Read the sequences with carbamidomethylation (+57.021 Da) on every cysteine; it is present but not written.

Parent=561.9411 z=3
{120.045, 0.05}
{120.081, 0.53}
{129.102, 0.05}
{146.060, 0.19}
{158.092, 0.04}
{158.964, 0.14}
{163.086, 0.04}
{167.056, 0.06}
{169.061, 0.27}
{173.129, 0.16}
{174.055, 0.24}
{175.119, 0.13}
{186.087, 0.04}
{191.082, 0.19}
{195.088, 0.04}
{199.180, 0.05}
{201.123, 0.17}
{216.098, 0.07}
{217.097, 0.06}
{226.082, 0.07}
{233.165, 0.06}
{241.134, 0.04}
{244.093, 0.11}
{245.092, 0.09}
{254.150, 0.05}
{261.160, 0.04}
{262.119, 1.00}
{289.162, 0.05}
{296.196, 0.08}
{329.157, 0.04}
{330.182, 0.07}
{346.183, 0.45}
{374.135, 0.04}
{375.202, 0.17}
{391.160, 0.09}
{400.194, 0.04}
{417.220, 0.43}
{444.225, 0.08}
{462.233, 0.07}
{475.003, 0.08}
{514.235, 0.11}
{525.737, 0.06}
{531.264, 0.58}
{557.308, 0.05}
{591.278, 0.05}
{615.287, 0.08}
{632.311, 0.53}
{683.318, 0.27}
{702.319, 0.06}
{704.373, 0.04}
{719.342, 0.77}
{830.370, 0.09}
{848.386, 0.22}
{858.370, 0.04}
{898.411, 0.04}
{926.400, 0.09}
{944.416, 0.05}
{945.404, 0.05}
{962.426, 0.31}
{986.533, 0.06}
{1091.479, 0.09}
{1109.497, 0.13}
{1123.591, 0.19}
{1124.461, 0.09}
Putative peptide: AW[Trp->Kynurenin]ISLFNESTNAGNR [probable]
PTMs: oxidation to kynurenine on W2; Chemical formula: C72H110N22O25; Matched intensity: 72%; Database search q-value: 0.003; Source protein: Ammonia monooxygenase subunit B (amoB, A0A2I7UGI0)
Peaks accounted for:
* 120.081 = immonium F
* 158.092 = y1-NH3
* 173.129 = internal IS-CO
* 175.119 = y1
* 186.087 = internal NA
* 201.123 = internal IS
* 216.098 = internal TN
* 226.082 = internal NE-H2O
* 233.165 = internal LF-CO
* 244.093 = internal NE
* 261.160 = internal LF
* 262.119 = b2
* 289.162 = y2
* 329.157 = y3-NH3
* 346.183 = y3
* 375.202 = b3
* 391.160 = internal FNE
* 400.194 = y4-NH3
* 417.220 = y4
* 444.225 = b4-H2O
* 462.233 = b4
* 514.235 = y5-NH3
* 531.264 = y5
* 557.308 = b5-H2O
* 615.287 = y6-NH3
* 632.311 = y6
* 702.319 = y7-NH3
* 704.373 = b6-H2O
* 719.342 = y7
* 830.370 = y8-H2O
* 848.386 = y8
* 944.416 = y9-H2O
* 945.404 = y9-NH3
* 962.426 = y9
* 1091.479 = y10-H2O
* 1109.497 = y10

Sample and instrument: The sample material stems from Candidatus Nitrosocaldus cavascurensis. The sample: material: cell membrane fraction; medium: freshwater medium with 1 mM ammonium chloride and 1 mM pyruvate; setting: bioreactor batch culture at 68 °C, pH 7.0; extract: n-dodecyl-beta-D-maltoside solubilized membrane proteins, blue-native PAGE gel bands. The protein sample was treated with trypsin for digestion. The instrument used was Q Exactive HF. Where isotope peaks gave a fragment's charge, it was converted to its singly charged m/z.